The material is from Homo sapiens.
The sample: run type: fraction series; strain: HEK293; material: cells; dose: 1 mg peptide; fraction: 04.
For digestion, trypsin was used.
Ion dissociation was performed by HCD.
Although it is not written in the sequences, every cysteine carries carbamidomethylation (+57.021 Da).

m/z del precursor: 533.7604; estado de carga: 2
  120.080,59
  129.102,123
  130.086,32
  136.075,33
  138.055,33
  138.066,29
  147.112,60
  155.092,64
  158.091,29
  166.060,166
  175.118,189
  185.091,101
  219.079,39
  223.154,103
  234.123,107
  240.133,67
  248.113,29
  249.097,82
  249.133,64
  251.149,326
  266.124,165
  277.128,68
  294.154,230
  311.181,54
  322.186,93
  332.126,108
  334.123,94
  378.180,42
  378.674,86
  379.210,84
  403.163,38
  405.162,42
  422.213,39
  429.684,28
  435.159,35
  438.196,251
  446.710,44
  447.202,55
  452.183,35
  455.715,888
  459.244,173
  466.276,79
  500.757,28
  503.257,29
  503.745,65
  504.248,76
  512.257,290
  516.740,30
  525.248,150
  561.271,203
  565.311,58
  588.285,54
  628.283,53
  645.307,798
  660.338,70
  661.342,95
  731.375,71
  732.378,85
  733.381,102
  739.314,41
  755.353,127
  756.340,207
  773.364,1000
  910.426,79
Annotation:
175.118 y1 +R
322.186 y2 +F
459.244 y3 +H
588.285 y4 +E
645.307 y5 +G
773.364 y6 +Q
910.426 y7 +H
455.715 y7++
294.154 b2 +(+43.01)-IH
422.213 b3 +Q
158.091 y1-NH3
628.283 y5-NH3
755.353 y6-H2O
756.340 y6-NH3
378.180 y6-H2O++
378.674 y6-NH3++
447.202 y7-NH3++
129.102 a1
525.248 precursor-NH3++
266.124 internal HQ
120.080 imm(F)
Peptide call: (+43.01)-IHQGEHFR, probability 99%
Calculated mass: 1065.5104 Da; Explained intensity: 57%; Cleavages seen: 7 of 7; Protein match: Ubiquitin carboxyl-terminal hydrolase 7 (USP7, Q93009); Protein positions: 1011-1018; Precursor neutral mass: 1065.506 Da; Residues the ladder does not order: none